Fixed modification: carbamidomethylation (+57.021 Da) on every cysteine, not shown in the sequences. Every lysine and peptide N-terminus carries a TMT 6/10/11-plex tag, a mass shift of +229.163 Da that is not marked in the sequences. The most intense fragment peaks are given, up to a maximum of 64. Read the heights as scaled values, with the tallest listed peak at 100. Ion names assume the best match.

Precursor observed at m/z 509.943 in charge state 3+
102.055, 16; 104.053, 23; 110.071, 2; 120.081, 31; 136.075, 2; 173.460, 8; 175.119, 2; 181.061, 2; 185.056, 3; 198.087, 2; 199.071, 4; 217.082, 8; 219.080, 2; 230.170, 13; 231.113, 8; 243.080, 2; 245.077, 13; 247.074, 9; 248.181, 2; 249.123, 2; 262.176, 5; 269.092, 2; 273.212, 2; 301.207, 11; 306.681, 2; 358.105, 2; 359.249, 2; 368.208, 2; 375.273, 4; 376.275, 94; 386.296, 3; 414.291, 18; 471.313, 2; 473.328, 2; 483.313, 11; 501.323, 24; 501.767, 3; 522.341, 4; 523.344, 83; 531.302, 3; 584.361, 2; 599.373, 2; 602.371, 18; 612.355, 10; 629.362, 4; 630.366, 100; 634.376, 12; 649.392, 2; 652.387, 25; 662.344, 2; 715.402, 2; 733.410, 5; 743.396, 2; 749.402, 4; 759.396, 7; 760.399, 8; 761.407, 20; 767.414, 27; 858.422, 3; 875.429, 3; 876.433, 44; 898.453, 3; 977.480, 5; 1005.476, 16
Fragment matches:
y_1	376.275
y_2	523.344
y_2++	262.176
y_3	652.387
y_4	767.414
y_5	898.453
b_1	301.207
b_2	414.291
b_3	501.323
b_4	630.366
b_5	761.407
b_6	876.433
b_7	1005.476
y_1-NH3	359.249
y_3-H2O	634.376
y_4-H2O	749.402
b_3-H2O	483.313
b_4-H2O	612.355
b_5-H2O	743.396
b_6-H2O	858.422
a_1	273.212
a_2	386.296
a_3	473.328
a_4	602.371
a_5	733.410
a_7	977.480
internal-SE-H2O	199.071
internal-SE	217.082
internal-MD-CO	219.080
internal-DE	245.077
internal-MD	247.074
Imm-E	102.055
Imm-M	104.053
Imm-F	120.081
intact tag	230.170
Likeliest peptide: ALSEMDEFK
Est. probability: 0.99
Other possibilities: none
Theoretical neutral mass: 1526.8056 Da; Matched intensity: 88%; Bond coverage: 8 of 8; Protein's organism: Homo sapiens; Precursor neutral mass: 1526.807 Da

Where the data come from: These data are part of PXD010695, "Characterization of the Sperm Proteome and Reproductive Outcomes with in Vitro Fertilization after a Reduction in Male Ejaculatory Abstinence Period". Taxon: Homo sapiens. Experimental condition: material: sperm from semen; clinical group: normal. Proteolytic enzyme: trypsin. Recorded with HCD fragmentation (instrument: Orbitrap Fusion).